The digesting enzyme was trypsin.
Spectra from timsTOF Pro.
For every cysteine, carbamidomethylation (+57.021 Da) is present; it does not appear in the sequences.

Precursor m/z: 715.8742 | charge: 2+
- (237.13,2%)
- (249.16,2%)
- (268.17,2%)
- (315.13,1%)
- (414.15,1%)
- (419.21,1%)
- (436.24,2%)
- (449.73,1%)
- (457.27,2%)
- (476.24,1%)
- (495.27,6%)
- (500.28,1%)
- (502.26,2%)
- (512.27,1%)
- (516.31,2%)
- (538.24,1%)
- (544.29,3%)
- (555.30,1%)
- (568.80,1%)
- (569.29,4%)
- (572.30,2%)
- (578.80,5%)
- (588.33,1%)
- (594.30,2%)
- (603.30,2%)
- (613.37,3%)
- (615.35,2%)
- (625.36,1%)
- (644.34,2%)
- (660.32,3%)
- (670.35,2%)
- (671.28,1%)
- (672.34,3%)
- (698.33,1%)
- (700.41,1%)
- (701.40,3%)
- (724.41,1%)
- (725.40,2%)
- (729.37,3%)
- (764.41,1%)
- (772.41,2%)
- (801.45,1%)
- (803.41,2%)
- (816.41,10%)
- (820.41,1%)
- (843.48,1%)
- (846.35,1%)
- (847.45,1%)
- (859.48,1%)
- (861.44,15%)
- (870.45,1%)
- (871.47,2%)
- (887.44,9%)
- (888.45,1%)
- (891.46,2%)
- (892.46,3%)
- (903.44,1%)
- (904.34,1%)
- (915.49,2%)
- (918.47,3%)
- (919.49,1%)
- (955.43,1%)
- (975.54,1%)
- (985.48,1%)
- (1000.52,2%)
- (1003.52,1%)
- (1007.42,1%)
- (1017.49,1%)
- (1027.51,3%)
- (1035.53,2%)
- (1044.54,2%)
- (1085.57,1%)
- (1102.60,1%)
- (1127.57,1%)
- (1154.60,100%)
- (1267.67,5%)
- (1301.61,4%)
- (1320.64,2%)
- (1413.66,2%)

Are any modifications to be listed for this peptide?
No reportable modification.

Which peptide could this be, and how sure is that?
YLPGLASGQIHGAF [0.99]

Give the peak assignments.
y2 at 237.13, y5 at 544.29, y6 at 672.34, y7 at 729.37, y8 at 816.41, y9 at 887.44, y10 at 1000.52, y12 at 1154.60, y13 at 1267.67, b6 at 615.35, y12-H2O^2 at 568.80, y12-NH3^2 at 569.29, b9-NH3 at 870.45, a2 at 249.16, LPG internal at 268.17

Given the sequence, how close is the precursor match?
Error -1.1 ppm vs. calculated m/z 715.8750.